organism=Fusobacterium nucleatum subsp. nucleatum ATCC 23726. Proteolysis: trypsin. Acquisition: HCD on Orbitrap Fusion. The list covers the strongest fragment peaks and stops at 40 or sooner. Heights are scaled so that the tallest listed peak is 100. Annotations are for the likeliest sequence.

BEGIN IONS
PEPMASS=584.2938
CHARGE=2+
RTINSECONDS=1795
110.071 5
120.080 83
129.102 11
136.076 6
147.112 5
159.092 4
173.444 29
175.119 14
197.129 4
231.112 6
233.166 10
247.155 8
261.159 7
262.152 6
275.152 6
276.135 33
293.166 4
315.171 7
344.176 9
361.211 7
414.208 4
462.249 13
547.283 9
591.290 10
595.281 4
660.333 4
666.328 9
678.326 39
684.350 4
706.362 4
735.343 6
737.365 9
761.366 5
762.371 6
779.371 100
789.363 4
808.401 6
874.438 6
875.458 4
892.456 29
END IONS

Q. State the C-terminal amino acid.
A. That is arginine (R).

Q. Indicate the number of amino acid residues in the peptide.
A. 10 amino acid residues.

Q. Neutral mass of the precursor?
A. (m/z − 1.00728) × 2 = 1166.573 Da.

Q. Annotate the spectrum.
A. y1 +R (175.119) | y3 +TW (462.249) | y4 +E (591.290) | y5 +S (678.326) | y6 +T (779.371) | y7 +L (892.456) | b3 +AGF (276.135) | y2-NH3 (344.176) | y6-H2O (761.366) | y7-H2O (874.438) | internal FL-CO (233.166) | internal FL (261.159) | imm. F (120.080) | imm. W (159.092)

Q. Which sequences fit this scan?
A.
1. AGFLTSETWR | 99%